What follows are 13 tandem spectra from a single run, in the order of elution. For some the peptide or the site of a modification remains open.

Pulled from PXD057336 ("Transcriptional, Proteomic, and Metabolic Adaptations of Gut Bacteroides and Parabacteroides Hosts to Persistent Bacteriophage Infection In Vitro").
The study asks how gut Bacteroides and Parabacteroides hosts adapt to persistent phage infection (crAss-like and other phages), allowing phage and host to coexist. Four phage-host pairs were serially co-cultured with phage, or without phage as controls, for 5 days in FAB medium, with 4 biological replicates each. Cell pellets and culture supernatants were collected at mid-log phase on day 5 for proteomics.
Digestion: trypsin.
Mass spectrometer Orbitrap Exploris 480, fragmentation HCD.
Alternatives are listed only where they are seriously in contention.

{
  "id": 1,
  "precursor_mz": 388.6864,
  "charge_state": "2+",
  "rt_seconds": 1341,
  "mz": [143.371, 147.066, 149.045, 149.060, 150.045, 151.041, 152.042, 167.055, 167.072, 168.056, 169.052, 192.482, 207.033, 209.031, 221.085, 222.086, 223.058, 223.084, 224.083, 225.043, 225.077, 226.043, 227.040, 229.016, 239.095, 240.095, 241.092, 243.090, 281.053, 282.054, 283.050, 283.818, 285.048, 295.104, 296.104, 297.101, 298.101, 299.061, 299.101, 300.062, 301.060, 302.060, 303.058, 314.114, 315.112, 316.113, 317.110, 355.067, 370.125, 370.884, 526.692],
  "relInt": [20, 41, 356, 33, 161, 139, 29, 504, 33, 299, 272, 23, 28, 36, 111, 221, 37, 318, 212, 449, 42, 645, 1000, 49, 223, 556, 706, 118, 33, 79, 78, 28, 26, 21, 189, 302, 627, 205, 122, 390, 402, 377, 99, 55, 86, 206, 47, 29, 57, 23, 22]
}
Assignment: EADSLLE
P(correct): 25%
Competing matches: EADSLIE 25%
Assigned peaks, assuming the first: b3-H2O+ (298.10), b3+ (316.11)

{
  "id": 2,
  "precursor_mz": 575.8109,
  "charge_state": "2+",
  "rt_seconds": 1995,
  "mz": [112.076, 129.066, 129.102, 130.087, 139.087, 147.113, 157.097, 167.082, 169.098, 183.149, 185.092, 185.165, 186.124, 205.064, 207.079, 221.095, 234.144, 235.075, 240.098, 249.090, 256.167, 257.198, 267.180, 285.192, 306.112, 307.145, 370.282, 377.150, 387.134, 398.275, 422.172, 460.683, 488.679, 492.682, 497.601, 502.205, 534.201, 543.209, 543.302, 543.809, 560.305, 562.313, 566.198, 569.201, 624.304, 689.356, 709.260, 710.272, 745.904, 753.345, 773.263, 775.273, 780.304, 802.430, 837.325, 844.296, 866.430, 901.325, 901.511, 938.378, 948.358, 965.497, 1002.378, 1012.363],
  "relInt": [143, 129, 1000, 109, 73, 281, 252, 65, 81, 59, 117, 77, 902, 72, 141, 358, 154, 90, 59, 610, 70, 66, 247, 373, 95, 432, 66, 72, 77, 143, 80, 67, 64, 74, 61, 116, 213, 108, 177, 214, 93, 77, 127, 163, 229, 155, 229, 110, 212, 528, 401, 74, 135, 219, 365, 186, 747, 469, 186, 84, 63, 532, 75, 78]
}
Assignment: GKVIEGM[+15.9949]SVSK
P(correct): 99%
Bond coverage: 6 of 10; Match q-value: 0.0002; Order not shown by the fragments: G1-K2, G6-V9
Assigned peaks: y1-H2O+ (129.10), y1-NH3+ (130.09), y1+ (147.11), b2-NH3+ (169.10), b2+ (186.12), y2+ (234.14), a3+ (257.20), b3-H2O+ (267.18), b3+ (285.19), a4+ (370.28), b4+ (398.28), p-CH4SO++ (543.81), y6-CH4SO+ (560.31), y6+ (624.30), y7+ (753.35), y8-CH4SO+ (802.43), y8+ (866.43), y9+ (965.50)

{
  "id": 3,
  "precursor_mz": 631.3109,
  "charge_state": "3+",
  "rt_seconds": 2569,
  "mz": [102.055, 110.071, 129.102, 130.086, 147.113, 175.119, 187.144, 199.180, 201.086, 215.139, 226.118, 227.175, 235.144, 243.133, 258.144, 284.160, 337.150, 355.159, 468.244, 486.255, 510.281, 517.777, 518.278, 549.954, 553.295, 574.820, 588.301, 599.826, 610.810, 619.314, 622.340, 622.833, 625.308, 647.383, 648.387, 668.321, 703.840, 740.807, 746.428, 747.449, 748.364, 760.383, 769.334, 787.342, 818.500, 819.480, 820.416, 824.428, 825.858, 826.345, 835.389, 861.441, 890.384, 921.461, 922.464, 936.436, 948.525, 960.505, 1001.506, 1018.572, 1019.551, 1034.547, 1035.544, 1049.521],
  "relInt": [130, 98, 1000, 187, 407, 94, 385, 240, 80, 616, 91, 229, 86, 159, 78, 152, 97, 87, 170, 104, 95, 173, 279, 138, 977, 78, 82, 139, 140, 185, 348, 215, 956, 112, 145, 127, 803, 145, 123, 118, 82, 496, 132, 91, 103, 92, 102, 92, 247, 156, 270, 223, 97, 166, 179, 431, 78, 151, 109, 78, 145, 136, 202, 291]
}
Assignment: EDKIADDTRTEITGAEK
P(correct): 90%
Bond coverage: 8 of 16; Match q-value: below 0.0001; Order not shown by the fragments: T8-E16
Assigned peaks: a1+ (102.06), y1-H2O+ (129.10), y1-NH3+ (130.09), y1+ (147.11), y2-H2O+ (258.14), b3-H2O+ (355.16), b4-H2O+ (468.24), b4+ (486.26), y15+++ (549.95), y10++ (553.30), y16+++ (588.30), y11++ (610.81), p-H2O+++ (625.31), y12++ (668.32), y13++ (703.84), y14++ (760.38), b7-H2O+ (769.33), b7+ (787.34), y15++ (824.43)

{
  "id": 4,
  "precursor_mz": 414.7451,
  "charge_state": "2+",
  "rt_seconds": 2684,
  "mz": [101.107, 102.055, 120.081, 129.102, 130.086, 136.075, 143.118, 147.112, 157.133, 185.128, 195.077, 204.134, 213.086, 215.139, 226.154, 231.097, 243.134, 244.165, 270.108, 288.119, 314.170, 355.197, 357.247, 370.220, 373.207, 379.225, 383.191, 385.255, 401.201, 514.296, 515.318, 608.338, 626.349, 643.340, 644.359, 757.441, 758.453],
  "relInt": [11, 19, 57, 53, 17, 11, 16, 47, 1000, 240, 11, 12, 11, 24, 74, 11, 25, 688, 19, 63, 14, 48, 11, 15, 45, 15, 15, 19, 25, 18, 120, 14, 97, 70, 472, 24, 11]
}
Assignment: AIETGIPK
P(correct): 75%
Competing matches: AIETGLPK 20%
Assigned peaks, assuming the first: K immonium (101.11), E immonium (102.06), y1-H2O+ (129.10), y1-NH3+ (130.09), y1+ (147.11), a2+ (157.13), b2+ (185.13), int ET-H2O (213.09), int IE-CO (215.14), y2-H2O+ (226.15), int ET (231.10), int IE (243.13), y2+ (244.17), int ETG-H2O (270.11), int ETG (288.12), b3+ (314.17), y3+ (357.25), y7-H2O++ (370.22), y7++ (379.23), int IETG (401.20), y5+ (515.32), y6-H2O+ (626.35), y6+ (644.36), y7+ (757.44)

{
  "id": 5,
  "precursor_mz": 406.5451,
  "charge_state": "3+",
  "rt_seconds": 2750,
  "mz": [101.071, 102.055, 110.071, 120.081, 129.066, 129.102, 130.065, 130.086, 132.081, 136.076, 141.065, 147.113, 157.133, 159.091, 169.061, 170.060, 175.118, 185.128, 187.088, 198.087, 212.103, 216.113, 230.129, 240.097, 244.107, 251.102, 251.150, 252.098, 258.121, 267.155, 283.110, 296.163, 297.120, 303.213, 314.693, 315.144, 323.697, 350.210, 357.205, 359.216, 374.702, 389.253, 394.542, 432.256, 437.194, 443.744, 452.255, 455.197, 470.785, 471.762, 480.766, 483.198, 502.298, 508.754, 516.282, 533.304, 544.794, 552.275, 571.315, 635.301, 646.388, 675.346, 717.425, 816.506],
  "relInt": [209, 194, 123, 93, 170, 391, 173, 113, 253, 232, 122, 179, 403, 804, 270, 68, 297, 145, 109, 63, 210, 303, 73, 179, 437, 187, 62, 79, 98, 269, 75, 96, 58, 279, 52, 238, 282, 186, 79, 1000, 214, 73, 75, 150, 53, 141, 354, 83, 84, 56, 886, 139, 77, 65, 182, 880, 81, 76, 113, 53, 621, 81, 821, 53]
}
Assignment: EGAGWALTEKR
P(correct): 99%
Bond coverage: 10 of 10; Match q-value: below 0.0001; Order not shown by the fragments: none
Assigned peaks: int GA-CO (101.07), a1+ (102.06), int GA (129.07), int AL-CO (157.13), W immonium (159.09), b2-H2O+ (169.06), y1+ (175.12), int AL (185.13), int GW-CO (216.11), int WA-CO (230.13), b3-H2O+ (240.10), int GW (244.11), int WA (258.12), y4++ (267.16), b4-H2O+ (297.12), y2+ (303.21), y5-H2O++ (314.69), int AGW (315.14), y5++ (323.70), y6-H2O++ (350.21), y6++ (359.22), y3+ (432.26), y7-NH3++ (443.74), y7++ (452.26), y8-H2O++ (471.76), y8++ (480.77), b5-H2O+ (483.20), y9++ (516.28), y4+ (533.30), y10++ (544.79), y5+ (646.39), y6+ (717.43)

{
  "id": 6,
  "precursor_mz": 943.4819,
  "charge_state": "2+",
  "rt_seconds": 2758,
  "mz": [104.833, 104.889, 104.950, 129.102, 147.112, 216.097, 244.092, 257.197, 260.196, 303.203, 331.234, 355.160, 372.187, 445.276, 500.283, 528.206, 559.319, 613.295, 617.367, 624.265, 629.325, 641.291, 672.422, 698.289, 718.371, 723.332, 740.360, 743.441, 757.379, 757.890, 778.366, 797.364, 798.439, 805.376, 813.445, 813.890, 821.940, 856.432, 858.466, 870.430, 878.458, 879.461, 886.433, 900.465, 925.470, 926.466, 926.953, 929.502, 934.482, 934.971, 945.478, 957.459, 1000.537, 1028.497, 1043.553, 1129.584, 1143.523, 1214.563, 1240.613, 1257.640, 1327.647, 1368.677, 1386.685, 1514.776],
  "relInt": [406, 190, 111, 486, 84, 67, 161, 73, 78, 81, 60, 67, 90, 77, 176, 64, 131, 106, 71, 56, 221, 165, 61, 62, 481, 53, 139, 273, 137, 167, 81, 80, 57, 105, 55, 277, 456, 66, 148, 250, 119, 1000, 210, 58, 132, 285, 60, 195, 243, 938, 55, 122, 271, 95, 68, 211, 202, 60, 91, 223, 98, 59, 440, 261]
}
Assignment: NEKKEQEAADALNNAIK
P(correct): 99%
Bond coverage: 15 of 16; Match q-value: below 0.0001; Order not shown by the fragments: N1-E2
Assigned peaks: y1-H2O+ (129.10), y1+ (147.11), a2+ (216.10), b2+ (244.09), int KK (257.20), y2+ (260.20), y3+ (331.23), b3-NH3+ (355.16), b3+ (372.19), y4+ (445.28), b4+ (500.28), y5+ (559.32), b5+ (629.33), b6-NH3+ (740.36), y7+ (743.44), b6+ (757.38), y14++ (757.89), b14++ (778.37), b15-NH3++ (805.38), b15++ (813.89), y15++ (821.94), y8+ (858.47), b16++ (870.43), y9+ (929.50), p-H2O++ (934.48), p-NH3++ (934.97), b8+ (957.46), y10+ (1000.54), b9+ (1028.50), y11+ (1129.58), b10+ (1143.52), b11+ (1214.56), y12-NH3+ (1240.61), y12+ (1257.64), b12+ (1327.65), y13-H2O+ (1368.68), y13+ (1386.69), y14+ (1514.78)

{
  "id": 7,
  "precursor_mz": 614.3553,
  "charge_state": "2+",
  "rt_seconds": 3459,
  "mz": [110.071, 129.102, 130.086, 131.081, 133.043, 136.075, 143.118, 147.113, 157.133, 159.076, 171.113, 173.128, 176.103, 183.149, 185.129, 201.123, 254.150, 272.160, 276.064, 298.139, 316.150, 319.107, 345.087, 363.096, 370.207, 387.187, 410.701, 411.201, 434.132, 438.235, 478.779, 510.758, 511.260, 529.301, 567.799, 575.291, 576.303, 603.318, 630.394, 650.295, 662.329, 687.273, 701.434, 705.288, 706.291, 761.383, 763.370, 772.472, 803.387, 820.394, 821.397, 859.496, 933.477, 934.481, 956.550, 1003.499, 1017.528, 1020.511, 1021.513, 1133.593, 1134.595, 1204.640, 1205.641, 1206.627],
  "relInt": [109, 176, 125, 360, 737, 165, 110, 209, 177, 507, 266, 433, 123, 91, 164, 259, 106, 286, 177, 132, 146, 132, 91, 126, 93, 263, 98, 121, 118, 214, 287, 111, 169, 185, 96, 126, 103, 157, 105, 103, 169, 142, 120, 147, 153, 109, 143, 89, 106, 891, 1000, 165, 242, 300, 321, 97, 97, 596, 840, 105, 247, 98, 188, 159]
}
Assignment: AVTPSAAAITAVR
P(correct): 99%
Bond coverage: 6 of 12; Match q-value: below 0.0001; Order not shown by the fragments: A1-V2, A8-R13
Assigned peaks: a2+ (143.12), b2+ (171.11), b3-H2O+ (254.15), b3+ (272.16), b5-H2O+ (438.24), y10++ (478.78), y11++ (529.30), y6+ (630.39), y7+ (701.43), y8+ (772.47), y9+ (859.50), y10+ (956.55)
Likely co-fragmented peptide: TGC[+57.0215]DSLAISIGTSHGAYK/3 at m/z 613.30, with y1+ (147.11), b2+ (159.08), b3+ (319.11), b4+ (434.13), y5+ (575.29), y6+ (662.33), b7+ (705.29), y7+ (763.37), y8+ (820.39), y9+ (933.48), y10+ (1020.51), y11+ (1133.59)

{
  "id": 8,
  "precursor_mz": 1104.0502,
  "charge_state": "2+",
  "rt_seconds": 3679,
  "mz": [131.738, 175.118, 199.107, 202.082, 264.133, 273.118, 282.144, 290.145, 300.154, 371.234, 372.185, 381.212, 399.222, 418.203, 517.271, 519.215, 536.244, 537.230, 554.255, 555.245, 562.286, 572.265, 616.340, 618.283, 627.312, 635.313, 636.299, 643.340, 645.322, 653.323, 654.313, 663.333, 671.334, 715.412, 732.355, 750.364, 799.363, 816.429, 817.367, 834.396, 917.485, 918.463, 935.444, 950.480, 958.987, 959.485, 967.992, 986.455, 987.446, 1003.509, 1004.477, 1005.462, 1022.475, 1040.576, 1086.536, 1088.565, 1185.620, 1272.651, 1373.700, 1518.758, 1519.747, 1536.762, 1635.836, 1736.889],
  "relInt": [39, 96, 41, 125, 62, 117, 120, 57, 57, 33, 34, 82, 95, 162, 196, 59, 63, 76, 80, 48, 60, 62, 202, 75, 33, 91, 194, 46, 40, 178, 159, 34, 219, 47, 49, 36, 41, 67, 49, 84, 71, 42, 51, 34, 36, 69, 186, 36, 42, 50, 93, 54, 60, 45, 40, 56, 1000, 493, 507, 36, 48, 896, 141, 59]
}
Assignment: SNAPTTVYTSPGNTTVVVQDR
P(correct): 99%
Bond coverage: 15 of 20; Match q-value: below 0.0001; Order not shown by the fragments: S1-N2, P4-T5, G12-T15
Assigned peaks: y1+ (175.12), int PT (199.11), b2+ (202.08), b3+ (273.12), int PTT-H2O (282.14), y2+ (290.15), int PTT (300.15), int PTTV (399.22), y3+ (418.20), y4+ (517.27), b6-H2O+ (554.26), int PTTVY (562.29), b6+ (572.27), y5+ (616.34), a7+ (643.34), b7-H2O+ (653.32), b7-NH3+ (654.31), int PTTVYT (663.33), b7+ (671.33), y6+ (715.41), b8-NH3+ (817.37), b8+ (834.40), b9+ (935.44), y18-H2O++ (958.99), y18-NH3++ (959.49), y18++ (967.99), y19++ (1003.51), b10+ (1022.48), y10+ (1088.57), y11+ (1185.62), y12+ (1272.65), y13+ (1373.70), y14-H2O+ (1518.76), y14-NH3+ (1519.75), y14+ (1536.76), y15+ (1635.84), y16+ (1736.89)

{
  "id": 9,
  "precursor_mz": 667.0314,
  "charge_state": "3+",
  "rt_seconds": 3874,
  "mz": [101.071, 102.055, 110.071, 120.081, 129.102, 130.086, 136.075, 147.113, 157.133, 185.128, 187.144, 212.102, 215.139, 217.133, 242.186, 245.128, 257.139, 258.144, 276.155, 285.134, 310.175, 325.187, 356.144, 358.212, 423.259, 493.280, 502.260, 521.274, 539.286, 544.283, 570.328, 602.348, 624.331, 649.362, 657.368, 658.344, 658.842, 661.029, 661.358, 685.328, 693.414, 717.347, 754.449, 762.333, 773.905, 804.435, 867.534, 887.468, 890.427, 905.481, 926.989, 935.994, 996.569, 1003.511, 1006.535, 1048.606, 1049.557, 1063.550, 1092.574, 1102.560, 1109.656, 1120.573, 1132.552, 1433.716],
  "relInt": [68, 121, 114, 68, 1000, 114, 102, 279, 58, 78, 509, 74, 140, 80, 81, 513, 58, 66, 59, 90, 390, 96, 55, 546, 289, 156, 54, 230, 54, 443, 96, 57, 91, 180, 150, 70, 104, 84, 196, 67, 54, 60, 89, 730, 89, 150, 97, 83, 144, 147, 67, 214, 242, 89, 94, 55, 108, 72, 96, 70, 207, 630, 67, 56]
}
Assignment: KPNIITSLELKPEEMEK
P(correct): 99%
Bond coverage: 11 of 16; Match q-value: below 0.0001; Order not shown by the fragments: N3-I4, T6-S7, P12-M15
Assigned peaks: E immonium (102.06), y1-H2O+ (129.10), y1-NH3+ (130.09), y1+ (147.11), y2-H2O+ (258.14), y2+ (276.16), int PNI (325.19), int PEE (356.14), y8++ (502.26), y16+++ (624.33), p-H2O+++ (661.03), p-NH3+++ (661.36), b7+ (754.45), y6+ (762.33), y13++ (773.91), b8+ (867.53), y15++ (887.47), y7+ (890.43), b16++ (926.99), y16++ (935.99), b9+ (996.57), y8+ (1003.51), b10+ (1109.66), y9+ (1132.55), y12+ (1433.72)
Likely co-fragmented peptide: TIGGTTFLPGTNR/2 at m/z 667.86, with b2+ (215.14), y5+ (544.28), y6+ (657.37), y7+ (804.44), y8+ (905.48), y9+ (1006.54), y10+ (1063.55), y11+ (1120.57)

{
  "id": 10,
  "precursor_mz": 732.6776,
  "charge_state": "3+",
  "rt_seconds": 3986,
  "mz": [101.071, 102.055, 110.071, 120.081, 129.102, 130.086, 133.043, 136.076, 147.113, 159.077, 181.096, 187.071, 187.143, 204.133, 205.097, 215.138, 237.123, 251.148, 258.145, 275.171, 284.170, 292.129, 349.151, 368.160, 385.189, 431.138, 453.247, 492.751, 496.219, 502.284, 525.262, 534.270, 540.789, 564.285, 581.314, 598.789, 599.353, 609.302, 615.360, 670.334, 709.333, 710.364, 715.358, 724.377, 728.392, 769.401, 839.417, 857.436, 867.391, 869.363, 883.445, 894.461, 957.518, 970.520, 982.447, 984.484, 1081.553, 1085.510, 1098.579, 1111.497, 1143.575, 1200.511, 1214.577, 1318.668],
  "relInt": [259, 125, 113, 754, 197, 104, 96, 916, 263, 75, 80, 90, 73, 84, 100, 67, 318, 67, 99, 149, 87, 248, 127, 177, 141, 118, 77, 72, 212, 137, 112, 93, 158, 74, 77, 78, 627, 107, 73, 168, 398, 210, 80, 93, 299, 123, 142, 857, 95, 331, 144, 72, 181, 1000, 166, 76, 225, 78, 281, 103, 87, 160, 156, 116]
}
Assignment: VRPAMDVNTTEIC[+57.0215]PTC[+57.0215]FGK
P(correct): 99%
Bond coverage: 10 of 18; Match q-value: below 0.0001; Order not shown by the fragments: V1-D6, P14-F17
Assigned peaks: E immonium (102.06), b2-NH3++ (120.08), y1-H2O+ (129.10), y1-NH3+ (130.09), C(cam) immonium (133.04), y1+ (147.11), y2+ (204.13), b9++ (492.75), b10-H2O++ (534.27), b11-H2O++ (598.79), b6+ (670.33), y6+ (709.33), b7+ (769.40), y7+ (869.36), b8+ (883.45), y8+ (982.45), b9+ (984.48), y9+ (1111.50), b11+ (1214.58)
Likely co-fragmented peptide: FGYQLEEPNIQK/2 at m/z 733.37, with b2+ (205.10), y2+ (275.17), b3+ (368.16), b4+ (496.22), y5+ (599.35), b5+ (609.30), y6+ (728.39), y7+ (857.44), b7+ (867.39), y8+ (970.52), y9+ (1098.58), y11+ (1318.67)

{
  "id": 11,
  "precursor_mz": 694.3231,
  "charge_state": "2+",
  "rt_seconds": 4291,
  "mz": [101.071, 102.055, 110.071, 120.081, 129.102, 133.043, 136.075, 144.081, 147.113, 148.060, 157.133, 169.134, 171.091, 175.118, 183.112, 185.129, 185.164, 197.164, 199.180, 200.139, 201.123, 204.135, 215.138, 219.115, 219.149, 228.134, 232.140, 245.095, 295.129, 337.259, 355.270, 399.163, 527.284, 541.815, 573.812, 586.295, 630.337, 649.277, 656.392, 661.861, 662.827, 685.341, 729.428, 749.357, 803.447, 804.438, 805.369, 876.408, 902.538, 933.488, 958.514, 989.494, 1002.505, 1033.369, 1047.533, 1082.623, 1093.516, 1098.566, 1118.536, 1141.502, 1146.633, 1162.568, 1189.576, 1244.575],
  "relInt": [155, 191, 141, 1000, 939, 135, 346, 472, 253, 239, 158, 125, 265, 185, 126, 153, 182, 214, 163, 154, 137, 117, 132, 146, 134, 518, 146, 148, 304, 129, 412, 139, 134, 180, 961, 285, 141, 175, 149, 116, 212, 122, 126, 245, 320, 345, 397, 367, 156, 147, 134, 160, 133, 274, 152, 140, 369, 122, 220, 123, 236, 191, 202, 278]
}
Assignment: KLLPTC[+57.0215]YGC[+57.0215]FE
P(correct): 90%
Bond coverage: 4 of 10; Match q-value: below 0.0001; Order not shown by the fragments: K1-L3, P4-G8
Assigned peaks: E immonium (102.06), F immonium (120.08), C(cam) immonium (133.04), Y immonium (136.08), y1+ (148.06), y2+ (295.13), b3-H2O+ (337.26), b3+ (355.27), b8+ (933.49), y8+ (1033.37), b9+ (1093.52)

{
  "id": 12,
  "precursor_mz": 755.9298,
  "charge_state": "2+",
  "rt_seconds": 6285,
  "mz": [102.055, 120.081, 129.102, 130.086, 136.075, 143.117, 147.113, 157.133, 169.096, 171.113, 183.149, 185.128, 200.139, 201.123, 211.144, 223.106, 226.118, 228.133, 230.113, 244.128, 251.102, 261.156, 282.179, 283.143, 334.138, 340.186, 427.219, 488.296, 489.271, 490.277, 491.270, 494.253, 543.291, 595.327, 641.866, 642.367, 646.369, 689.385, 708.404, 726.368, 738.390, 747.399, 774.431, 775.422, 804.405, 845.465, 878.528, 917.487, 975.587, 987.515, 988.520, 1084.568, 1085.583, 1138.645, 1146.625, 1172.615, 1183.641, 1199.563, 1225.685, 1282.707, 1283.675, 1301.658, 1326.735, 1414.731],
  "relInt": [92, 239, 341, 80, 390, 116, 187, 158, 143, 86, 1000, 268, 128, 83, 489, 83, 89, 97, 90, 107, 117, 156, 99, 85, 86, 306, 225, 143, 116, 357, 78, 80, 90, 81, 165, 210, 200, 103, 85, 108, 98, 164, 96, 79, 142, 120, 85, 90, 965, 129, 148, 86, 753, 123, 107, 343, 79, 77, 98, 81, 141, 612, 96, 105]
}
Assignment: IATSYPGILSTFLK
P(correct): 90%
Bond coverage: 6 of 13; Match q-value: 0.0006; Order not shown by the fragments: I1-A2, G7-L13
Assigned peaks: F immonium (120.08), y1-H2O+ (129.10), y1-NH3+ (130.09), Y immonium (136.08), y1+ (147.11), a2+ (157.13), b2+ (185.13), y9++ (488.30), y8+ (878.53), y9+ (975.59), y10+ (1138.65), y11+ (1225.69), y12+ (1326.74)

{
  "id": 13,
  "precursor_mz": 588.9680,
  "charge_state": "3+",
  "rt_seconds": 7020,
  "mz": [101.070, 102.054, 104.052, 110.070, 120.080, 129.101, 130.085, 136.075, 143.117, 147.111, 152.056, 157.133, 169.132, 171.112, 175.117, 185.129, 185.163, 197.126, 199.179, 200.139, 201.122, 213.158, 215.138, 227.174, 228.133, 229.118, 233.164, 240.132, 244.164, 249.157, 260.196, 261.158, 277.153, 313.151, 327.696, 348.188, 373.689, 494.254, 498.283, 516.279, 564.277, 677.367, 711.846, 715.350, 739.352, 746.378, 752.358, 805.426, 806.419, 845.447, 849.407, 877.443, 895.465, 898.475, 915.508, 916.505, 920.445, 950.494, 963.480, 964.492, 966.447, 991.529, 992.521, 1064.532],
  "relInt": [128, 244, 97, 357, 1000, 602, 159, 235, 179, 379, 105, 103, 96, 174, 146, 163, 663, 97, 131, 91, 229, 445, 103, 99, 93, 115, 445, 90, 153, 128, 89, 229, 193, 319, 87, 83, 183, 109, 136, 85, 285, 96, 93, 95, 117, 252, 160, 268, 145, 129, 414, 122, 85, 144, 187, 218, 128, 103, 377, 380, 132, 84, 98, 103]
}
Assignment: IKVEEM[+15.9949]VAGDIGC[+57.0215]TVK
P(correct): 90%
Bond coverage: 6 of 15; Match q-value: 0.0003; Order not shown by the fragments: I1-M6, G9-D10, G12-V15
Assigned peaks: E immonium (102.05), M immonium (104.05), y1-H2O+ (129.10), y1-NH3+ (130.09), y1+ (147.11), b6++ (373.69), y5+ (564.28), y6+ (677.37), b6+ (746.38), b7+ (845.45), y8+ (849.41), b8-H2O+ (898.48), y9+ (920.45)